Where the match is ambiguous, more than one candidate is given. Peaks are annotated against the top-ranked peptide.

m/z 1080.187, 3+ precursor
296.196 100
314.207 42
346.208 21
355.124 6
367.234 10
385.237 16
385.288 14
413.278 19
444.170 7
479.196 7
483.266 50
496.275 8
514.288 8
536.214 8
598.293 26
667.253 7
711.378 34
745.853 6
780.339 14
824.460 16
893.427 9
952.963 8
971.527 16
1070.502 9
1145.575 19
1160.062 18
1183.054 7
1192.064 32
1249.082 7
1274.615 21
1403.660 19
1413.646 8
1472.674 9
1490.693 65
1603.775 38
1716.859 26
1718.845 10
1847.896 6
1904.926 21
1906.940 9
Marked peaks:
* 296.196 = b3-H2O
* 314.207 = b3
* 346.208 = y4
* 413.278 = b4
* 444.170 = int. AEEN
* 479.196 = int. PFSM[+15.9949]
* 483.266 = y5
* 536.214 = int. PFSM[+15.9949]G
* 598.293 = y6
* 667.253 = int. PFSM[+15.9949]GM
* 711.378 = y7
* 745.853 = y13²⁺
* 824.460 = y8
* 952.963 = y17²⁺
* 971.527 = y9
* 1145.575 = y10
* 1160.062 = y21-CH4SO²⁺
* 1183.054 = y21-H2O²⁺
* 1192.064 = y21²⁺
* 1249.082 = y22²⁺
* 1274.615 = y11
* 1403.660 = y12
* 1413.646 = y25²⁺
* 1472.674 = y13-H2O
* 1490.693 = y13
* 1603.775 = y14
* 1716.859 = y15
* 1847.896 = y16
* 1904.926 = y17
Peptide call: VTLVAEENPFSM[+15.9949]GMLLSEEC[+71.0371]FILDHGAAK (85%); or VTLVAEENP[+15.9949]FSMGMLLSEEC[+71.0371]FILDHGAAK (5%)
PTMs: oxidation on M12 and propionamide on C20
Bond coverage: 18 of 28
Source protein: Scinderin (Scin, Q60604)
Location: 263-291
Protein's organism: Mus musculus
Order not shown by the fragments: V1-L3, A5-E7, P9-M12, G26-K29

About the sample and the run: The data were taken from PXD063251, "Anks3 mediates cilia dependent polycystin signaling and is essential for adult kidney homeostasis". Sampled organism(s): Mus musculus. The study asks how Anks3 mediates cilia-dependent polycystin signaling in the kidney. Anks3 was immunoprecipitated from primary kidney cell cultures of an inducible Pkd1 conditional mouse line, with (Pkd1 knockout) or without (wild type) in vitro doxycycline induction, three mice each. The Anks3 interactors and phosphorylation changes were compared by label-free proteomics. The enzyme used for digestion was trypsin. Spectrometer: Q Exactive Plus.